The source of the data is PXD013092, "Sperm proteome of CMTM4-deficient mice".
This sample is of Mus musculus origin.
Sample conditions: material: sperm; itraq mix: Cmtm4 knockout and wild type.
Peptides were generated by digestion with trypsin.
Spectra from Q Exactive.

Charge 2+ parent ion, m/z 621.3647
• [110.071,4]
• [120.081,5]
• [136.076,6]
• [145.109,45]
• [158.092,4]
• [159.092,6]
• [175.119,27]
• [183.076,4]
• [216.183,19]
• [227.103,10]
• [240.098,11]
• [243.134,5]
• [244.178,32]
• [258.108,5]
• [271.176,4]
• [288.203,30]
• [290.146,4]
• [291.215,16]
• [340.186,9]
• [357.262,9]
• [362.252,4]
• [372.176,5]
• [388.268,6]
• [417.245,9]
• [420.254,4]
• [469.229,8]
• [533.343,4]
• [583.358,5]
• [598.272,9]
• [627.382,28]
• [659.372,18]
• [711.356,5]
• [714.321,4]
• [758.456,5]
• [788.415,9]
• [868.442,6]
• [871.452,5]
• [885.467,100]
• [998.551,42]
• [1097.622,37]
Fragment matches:
145.109 → tag ion
158.092 → y1-NH3
175.119 → y1
216.183 → a1
227.103 → int PE
243.134 → int EL
244.178 → b1
271.176 → y2-NH3
288.203 → y2
340.186 → int LPE
357.262 → b2
372.176 → int ELE
417.245 → y3
469.229 → int PELE
583.358 → b4
598.272 → int PELEE
659.372 → y5
711.356 → int PELEEI
788.415 → y6
868.442 → y7-NH3
885.467 → y7
998.551 → y8
Top hit: [+144.1021]-VLPELEEIR, probability 0.99
Modified residues: an iTRAQ 4-plex tag on the N-terminus; Molecular formula: C53[13C]3H96N13[15N]O17; Calculated monoisotopic mass: 1240.7149 Da; Precursor mass error: -0.0 ppm; Matched intensity: 72%; Bonds covered: 7 of 8; Source protein: Spectrin alpha chain, erythrocytic 1 (Spta1, P08032); Taxon: Mus musculus; Measured neutral mass: 1240.715 Da; Residues whose order the peaks leave open: L5-E6